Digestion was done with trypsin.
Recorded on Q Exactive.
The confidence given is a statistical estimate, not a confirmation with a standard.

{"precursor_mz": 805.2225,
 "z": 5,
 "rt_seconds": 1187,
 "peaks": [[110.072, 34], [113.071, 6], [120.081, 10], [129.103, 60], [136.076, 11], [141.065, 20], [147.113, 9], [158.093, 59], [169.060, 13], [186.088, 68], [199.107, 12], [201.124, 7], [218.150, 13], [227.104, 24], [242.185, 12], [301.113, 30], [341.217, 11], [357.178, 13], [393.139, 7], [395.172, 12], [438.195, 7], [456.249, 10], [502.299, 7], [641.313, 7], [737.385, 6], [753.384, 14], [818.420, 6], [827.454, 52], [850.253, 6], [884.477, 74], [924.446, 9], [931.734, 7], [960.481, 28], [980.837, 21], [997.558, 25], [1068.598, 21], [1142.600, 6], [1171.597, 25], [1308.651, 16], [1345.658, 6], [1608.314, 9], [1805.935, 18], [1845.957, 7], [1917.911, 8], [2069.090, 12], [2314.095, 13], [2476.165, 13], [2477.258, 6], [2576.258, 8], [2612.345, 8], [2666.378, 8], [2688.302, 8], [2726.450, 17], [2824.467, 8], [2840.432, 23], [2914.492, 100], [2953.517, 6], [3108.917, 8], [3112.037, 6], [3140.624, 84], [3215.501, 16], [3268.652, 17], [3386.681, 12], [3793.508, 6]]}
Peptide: NADLQVLKPEPELVYEDLRGSVTFHCALGPEVANVAK
Probability: 90%
Not ruled out: none found
Ions assigned:
147.113: y1
218.150: y2
502.299: y5
827.454: y8
884.477: y9
997.558: y10
1068.598: y11
1171.597: y12
1308.651: y13
2069.090: y20
2914.492: y27
3140.624: y29
3268.652: y30
186.088: b2
301.113: b3
641.313: b6
129.103: y1-H2O
201.124: y2-NH3
169.060: b2-NH3
737.385: b7-NH3
158.093: a2
242.185: internal LK
341.217: internal LQV
357.178: internal DLQ
110.072: imm(H)
120.081: imm(F)
136.076: imm(Y)